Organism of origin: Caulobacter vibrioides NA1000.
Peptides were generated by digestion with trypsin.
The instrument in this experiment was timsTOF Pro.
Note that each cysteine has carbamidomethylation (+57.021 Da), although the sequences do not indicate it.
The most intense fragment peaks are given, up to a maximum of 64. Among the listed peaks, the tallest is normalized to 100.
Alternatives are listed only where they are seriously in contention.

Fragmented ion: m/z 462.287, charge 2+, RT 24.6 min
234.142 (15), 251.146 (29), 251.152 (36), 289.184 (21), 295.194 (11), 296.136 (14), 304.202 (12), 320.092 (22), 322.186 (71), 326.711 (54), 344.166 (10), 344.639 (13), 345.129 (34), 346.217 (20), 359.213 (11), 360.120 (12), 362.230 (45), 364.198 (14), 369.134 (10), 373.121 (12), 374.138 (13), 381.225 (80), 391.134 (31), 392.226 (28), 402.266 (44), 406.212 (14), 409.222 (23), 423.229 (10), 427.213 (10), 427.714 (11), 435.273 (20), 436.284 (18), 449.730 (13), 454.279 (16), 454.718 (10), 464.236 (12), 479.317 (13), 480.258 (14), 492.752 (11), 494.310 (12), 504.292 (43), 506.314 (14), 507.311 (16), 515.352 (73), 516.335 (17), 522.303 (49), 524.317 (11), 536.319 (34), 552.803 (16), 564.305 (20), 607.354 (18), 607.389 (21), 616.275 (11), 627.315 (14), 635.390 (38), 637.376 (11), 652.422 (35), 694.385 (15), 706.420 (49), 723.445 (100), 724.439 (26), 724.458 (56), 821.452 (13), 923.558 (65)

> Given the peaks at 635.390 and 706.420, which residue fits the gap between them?
The spacing of 71.030 matches alanine (A), whose residue mass is 71.037.

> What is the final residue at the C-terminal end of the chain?
Lysine, K.

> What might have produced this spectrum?
SIAHLIAAK
Est. probability: 99%

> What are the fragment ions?
289.184: y3
402.266: y4
515.352: y5
652.422: y6
326.711: y6 2+
723.445: y7
362.230: y7 2+
409.222: b4
522.303: b5
635.390: b6
706.420: b7
504.292: b5-H2O
381.225: a4
494.310: a5
607.389: a6
322.186: int(IAH)
435.273: int(IAHL)

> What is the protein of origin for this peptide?
Feruloyl-CoA synthetase (CCNA_03446, A0A0H3CBL8), residues 52 to 60.

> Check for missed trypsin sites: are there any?
No site was missed.

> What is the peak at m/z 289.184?
m/z 289.184: y3, the last 3 residues (AAK), charge 1+.

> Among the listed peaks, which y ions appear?
y3, y4, y5, y6 and y7.